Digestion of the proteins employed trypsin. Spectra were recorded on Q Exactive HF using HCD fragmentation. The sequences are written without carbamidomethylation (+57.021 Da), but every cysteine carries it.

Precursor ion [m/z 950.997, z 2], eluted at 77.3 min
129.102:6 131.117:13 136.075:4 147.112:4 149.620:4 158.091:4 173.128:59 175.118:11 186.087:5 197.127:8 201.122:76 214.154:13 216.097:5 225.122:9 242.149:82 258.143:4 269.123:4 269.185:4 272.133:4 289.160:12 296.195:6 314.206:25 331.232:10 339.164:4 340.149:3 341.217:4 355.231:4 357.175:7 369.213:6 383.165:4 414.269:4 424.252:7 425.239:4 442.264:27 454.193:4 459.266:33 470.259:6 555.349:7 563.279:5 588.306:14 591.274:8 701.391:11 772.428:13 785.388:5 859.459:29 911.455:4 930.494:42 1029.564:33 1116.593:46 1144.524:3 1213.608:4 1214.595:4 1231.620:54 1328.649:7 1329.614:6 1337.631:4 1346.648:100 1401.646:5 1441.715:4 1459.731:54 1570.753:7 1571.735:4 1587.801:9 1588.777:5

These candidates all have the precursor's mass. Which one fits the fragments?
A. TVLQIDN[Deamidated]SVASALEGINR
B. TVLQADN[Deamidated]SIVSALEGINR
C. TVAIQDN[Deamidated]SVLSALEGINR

Option: A; peptide: TVLQIDN[Deamidated]SVASALEGINR.

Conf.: confident
Fragment matches:
m/z 1346.648: y_13
m/z 242.149: int LQ
m/z 201.122: b_2
m/z 173.128: a_2
m/z 1459.731: y_14
m/z 1231.620: y_12
m/z 1116.593: y_11
m/z 930.494: y_9
m/z 459.266: y_4
m/z 1029.564: y_10
m/z 859.459: y_8
m/z 442.264: b_4
m/z 314.206: b_3
m/z 588.306: y_5
m/z 214.154: int LQ-CO
m/z 772.428: y_7
m/z 289.160: y_2
m/z 701.391: y_6
m/z 175.118: y_1
m/z 1587.801: y_15
m/z 424.252: b_4-H2O
m/z 1570.753: y_15-NH3
m/z 357.175: int QID
m/z 1328.649: y_13-H2O
m/z 555.349: b_5
m/z 1329.614: y_13-NH3
m/z 470.259: int LQID
m/z 296.195: b_3-H2O
m/z 785.388: y_15-H2O++
m/z 1213.608: y_12-H2O
m/z 158.091: y_1-NH3
m/z 1441.715: y_14-H2O
m/z 355.231: int LQI
m/z 272.133: y_2-NH3
m/z 414.269: a_4
m/z 425.239: b_4-NH3
m/z 258.143: int SVA
m/z 341.217: int VLQ
m/z 1214.595: y_12-NH3